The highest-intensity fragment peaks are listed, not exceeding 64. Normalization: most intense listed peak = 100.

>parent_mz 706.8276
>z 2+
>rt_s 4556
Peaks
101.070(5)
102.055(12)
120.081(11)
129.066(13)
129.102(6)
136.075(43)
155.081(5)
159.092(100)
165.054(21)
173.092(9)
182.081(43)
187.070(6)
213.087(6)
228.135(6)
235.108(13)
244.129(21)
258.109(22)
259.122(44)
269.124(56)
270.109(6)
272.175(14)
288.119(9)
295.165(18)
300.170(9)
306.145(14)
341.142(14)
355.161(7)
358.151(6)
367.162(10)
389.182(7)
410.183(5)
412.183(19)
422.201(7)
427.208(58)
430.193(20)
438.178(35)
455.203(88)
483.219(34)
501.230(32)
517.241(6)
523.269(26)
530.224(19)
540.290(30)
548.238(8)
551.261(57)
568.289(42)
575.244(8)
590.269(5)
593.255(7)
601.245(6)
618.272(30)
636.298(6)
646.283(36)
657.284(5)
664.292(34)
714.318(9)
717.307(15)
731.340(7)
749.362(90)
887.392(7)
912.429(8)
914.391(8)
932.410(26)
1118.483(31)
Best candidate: AGETAAYPGNWLY
Match confidence: almost certain, 99%
Mods: none
Formula: C66H89N15O20
Calculated monoisotopic mass: 1411.6408 Da
Error: -0.1 ppm
Intensity explained: 66%
Bonds covered: 8 of 12
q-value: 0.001
Protein: MSC1 protein (SMACR_07332, A0A8S8ZCX6)
Taxon: Sordaria macrospora
Observed mass: 1411.641 Da
Peak annotations: 101.070 (a2), 102.055 (imm(E)), 129.066 (b2), 136.075 (imm(Y)), 155.081 (internal PG), 159.092 (imm(W)), 173.092 (internal TA), 182.081 (y1), 187.070 (internal GE), 235.108 (internal AY), 244.129 (internal TAA), 258.109 (b3), 269.124 (internal PGN), 270.109 (internal GET-H2O), 272.175 (internal WL-CO), 288.119 (internal GET), 295.165 (y2), 300.170 (internal WL), 306.145 (internal AAY), 341.142 (b4-H2O), 358.151 (internal GNW), 389.182 (internal AYPG), 412.183 (b5-H2O), 430.193 (b5), 455.203 (internal PGNW), 483.219 (b6-H2O), 501.230 (b6), 568.289 (internal PGNWL), 636.298 (a7), 646.283 (b7-H2O), 664.292 (b7), 749.362 (y6), 912.429 (y7), 932.410 (b10), 1118.483 (b11)

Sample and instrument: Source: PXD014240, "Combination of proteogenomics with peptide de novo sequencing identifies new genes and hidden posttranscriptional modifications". Material from Sordaria macrospora was analysed. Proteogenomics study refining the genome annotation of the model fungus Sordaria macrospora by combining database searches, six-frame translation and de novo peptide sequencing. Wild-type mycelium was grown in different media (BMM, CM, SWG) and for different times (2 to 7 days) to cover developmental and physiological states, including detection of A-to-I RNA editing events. Conditions of this sample: strain: R19027 (wild type); genotype: wild type; genome: PRJNA391581; material: mycelium; time: 7 days; medium: BMM liquid medium; method: trypsin digestion, pH 8. Digestion was done with trypsin.